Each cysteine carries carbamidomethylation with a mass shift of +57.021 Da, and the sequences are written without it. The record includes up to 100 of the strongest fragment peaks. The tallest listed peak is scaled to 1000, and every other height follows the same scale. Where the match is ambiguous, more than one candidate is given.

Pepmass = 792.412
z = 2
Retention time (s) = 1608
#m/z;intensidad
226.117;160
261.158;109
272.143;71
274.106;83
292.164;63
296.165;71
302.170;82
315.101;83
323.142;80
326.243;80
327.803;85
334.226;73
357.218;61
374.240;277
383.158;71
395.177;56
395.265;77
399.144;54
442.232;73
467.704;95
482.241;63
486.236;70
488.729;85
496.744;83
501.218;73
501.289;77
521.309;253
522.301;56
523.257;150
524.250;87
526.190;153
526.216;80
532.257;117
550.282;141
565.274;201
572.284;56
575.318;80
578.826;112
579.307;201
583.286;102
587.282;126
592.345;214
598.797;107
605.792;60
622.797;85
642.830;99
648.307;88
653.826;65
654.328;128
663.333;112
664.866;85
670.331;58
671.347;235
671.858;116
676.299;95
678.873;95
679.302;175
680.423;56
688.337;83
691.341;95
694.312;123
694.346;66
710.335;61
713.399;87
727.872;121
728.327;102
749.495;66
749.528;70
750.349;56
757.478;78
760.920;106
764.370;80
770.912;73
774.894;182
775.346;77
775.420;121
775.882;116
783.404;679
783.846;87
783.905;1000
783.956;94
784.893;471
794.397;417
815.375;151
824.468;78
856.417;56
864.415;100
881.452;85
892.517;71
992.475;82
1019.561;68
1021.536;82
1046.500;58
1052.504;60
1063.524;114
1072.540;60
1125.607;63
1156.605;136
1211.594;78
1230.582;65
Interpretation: EIGQHEVAQAFLNK, 0.99
Theoretical neutral mass: 1582.8104 Da
Intensity explained: 37%
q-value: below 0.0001
Neutral mass: 1582.809 Da
Order not fixed by the main ion series: E1-I2, V7-A8, N13-K14
Annotated peaks: 261.158 = y2, 357.218 = y3-NH3, 374.240 = y3, 496.744 = b9²⁺, 521.309 = y4, 523.257 = b10-H2O²⁺, 532.257 = b10²⁺, 565.274 = b5, 575.318 = y5-NH3, 592.345 = y5, 605.792 = b11²⁺, 642.830 = y11²⁺, 653.826 = b12-NH3²⁺, 671.347 = y12²⁺, 676.299 = b6-H2O, 694.312 = b6, 783.404 = precursor-H2O²⁺, 783.905 = precursor-NH3²⁺, 864.415 = b8, 992.475 = b9, 1019.561 = y9, 1046.500 = b10-NH3, 1063.524 = b10, 1156.605 = y10

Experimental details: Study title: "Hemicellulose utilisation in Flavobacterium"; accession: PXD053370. Sample origin: Flavobacterium sp. F52. Sample details: strain: DSM2064 (UW101); material: whole cells; medium: minimal A medium with xyloglucan. Cleaved with trypsin. The instrument used was Orbitrap Fusion.